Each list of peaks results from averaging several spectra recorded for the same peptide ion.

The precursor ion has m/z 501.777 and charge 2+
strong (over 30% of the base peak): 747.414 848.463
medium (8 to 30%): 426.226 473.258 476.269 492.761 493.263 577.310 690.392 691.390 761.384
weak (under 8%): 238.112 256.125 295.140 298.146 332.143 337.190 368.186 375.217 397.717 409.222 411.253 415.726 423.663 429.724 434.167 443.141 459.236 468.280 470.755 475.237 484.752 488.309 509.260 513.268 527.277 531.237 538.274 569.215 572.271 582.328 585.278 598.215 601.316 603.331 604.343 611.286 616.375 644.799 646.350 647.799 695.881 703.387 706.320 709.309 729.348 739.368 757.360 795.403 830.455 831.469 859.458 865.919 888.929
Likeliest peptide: GPTGLTTEVK
Match confidence: 99%
Modifications: none; Monoisotopic mass: 1001.5393 Da; Backbone bonds with an ion: 8 of 9; Organism: Zea mays; Order not shown by the fragments: V9-K10
Fragment ions:
- 375.217: y(3)
- 476.269: y(4)
- 577.310: y(5)
- 690.392: y(6)
- 747.414: y(7)
- 848.463: y(8)
- 473.258: y(9)^2
- 256.125: b(3)
- 426.226: b(5)
- 527.277: b(6)
- 757.360: b(8)
- 459.236: y(4)-NH3
- 337.190: y(6)-NH3^2
- 830.455: y(8)-H2O
- 415.726: y(8)-H2O^2
- 238.112: b(3)-H2O
- 295.140: b(4)-H2O
- 509.260: b(6)-H2O
- 492.761: parent-H2O^2
- 332.143: internal-TTE
- 493.263: parent-H2O^2+i
- 831.469: y(8)-H2O+i

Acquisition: Organism of origin: Zea mays. Peptide fragmentation: CID.